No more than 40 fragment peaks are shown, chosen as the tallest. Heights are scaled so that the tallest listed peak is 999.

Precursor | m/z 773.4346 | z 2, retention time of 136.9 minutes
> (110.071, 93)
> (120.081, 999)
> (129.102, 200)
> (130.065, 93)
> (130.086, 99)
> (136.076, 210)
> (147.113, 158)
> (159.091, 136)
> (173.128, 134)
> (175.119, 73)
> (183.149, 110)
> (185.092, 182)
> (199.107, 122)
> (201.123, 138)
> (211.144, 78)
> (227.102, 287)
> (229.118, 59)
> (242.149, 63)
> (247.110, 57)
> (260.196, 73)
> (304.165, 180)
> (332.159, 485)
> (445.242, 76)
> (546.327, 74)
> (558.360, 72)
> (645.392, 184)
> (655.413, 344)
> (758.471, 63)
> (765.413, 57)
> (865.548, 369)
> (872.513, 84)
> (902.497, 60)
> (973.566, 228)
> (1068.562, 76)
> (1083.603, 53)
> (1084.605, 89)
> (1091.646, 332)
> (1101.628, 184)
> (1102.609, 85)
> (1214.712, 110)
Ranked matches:
1) [+42.0106]-AAFLQTNISLNAIK: 0.99
Calculated monoisotopic mass: 1544.8562 Da
Precursor error: -1.0 ppm
Bond coverage: 10 of 13
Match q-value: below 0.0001
Precursor neutral mass: 1544.855 Da
Annotated peaks: 120.081 = immonium F | 332.159 = b3 | 973.566 = y9 | 129.102 = y1-H2O | 645.392 = y6 | 1101.628 = y10 | 185.092 = b2 | 304.165 = a3 | 147.113 = y1 | 201.123 = internal-IS | 173.128 = internal-IS-CO | 1214.712 = y11 | 130.086 = y1-NH3 | 1084.605 = y10-NH3 | 872.513 = y8 | 445.242 = b4 | 260.196 = y2 | 558.360 = y5 | 758.471 = y7 | 242.149 = internal-LQ

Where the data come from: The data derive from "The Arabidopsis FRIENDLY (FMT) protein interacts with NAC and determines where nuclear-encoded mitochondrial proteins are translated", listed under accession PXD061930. This one is from Arabidopsis thaliana. Seedlings grown 8 days in liquid medium, labelled 6 h with 100 µM biotin (optionally 1 h cycloheximide pre-treatment); streptavidin purification of biotinylated proteins, on-bead trypsin digestion; EASY-nLC 1000 with Q Exactive Plus. Peptides were produced with trypsin as the protease. The experiment used Q Exactive Plus as its mass spectrometer.